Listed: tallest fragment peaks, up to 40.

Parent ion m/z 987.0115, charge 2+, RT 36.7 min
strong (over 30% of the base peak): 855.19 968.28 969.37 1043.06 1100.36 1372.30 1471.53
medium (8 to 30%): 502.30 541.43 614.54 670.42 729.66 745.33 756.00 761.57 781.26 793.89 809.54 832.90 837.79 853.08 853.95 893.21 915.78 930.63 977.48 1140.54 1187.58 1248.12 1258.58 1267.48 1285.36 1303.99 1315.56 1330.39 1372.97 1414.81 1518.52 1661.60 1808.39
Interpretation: TLVSTVGGASGPLYGTAFM[Oxidation]K
Posterior probability: 90%
Lower-ranked matches: none found
Modified residues: oxidation on M19 | Theoretical neutral mass: 1971.9976 Da | Precursor mass error: +5.5 ppm | Intensity explained: 39% | Backbone bonds with an ion: 9 of 19 | Termini: one end was not made by the enzyme
Fragment matches: {"670.42": "y6", "1043.06": "y9", "1100.36": "y10", "1187.58": "y11", "1258.58": "y12", "1315.56": "y13", "1372.30": "y14", "1471.53": "y15", "502.30": "b5", "1140.54": "b13", "855.19": "b10-H2O", "1661.60": "b18-H2O"}

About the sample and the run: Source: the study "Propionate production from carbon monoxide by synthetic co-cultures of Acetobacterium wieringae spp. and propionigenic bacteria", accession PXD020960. Species in the dataset: Acetobacterium wieringae and Anaerotignum neopropionicum DSM 3847. The proteins had been digested by trypsin. Run on LTQ Orbitrap, fragmented with CID. Fragment m/z values are accurate only to about 0.5.